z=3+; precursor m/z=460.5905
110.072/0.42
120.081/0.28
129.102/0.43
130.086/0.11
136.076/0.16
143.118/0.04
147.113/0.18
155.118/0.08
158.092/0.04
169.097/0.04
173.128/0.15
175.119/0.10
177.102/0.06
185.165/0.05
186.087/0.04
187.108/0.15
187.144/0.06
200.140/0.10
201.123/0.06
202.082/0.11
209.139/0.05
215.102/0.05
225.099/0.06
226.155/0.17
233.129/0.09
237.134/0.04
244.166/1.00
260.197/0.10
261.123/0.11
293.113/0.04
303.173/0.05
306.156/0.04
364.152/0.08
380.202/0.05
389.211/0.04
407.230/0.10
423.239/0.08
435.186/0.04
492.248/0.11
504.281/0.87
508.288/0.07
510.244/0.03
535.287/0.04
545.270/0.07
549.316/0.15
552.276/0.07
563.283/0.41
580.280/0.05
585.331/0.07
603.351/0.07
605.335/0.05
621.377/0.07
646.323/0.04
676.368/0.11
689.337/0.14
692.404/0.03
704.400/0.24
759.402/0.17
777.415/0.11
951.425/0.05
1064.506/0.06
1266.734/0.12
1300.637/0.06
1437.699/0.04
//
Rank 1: KAYEAITVPYPK
Confidence: almost certain, 99%
PTMs: none
Formula: C66H102N14O18
Monoisotopic mass: 1378.7497 Da
Share of listed intensity explained: 63%
Backbone bonds with an ion: 9 of 11
Protein: ATP synthase subunit d, mitochondrial (NEMVEDRAFT_v1g191692, A7SNG9)
Protein positions: 72-83
Taxon: Nematostella vectensis
Stretches of unproven order: K1-A2, Y3-E4
Ion assignments:
244.166  y2+
504.281  y4+
129.102  y1-H2O+
563.283  b5+
704.400  y6+
147.113  y1+
759.402  b7-H2O+
226.155  y2-H2O+
136.076  imm Y
173.128  internal TV-CO
777.415  b7+
130.086  y1-NH3+
676.368  b6+
492.248  b4+
261.123  internal PY
407.230  y3+
200.140  b2+
233.129  internal PY-CO
364.152  internal AYE
545.270  b5-H2O+
603.351  y5+
201.123  internal TV
380.202  b7-H2O++
535.287  a5+
293.113  internal YE
435.186  internal AYEA
389.211  b7++

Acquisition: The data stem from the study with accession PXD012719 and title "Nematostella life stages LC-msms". The sample was obtained from Nematostella vectensis. Cleavage enzyme: trypsin. Source instrument: Q Exactive. Where isotope peaks gave a fragment's charge, it was converted to its singly charged m/z.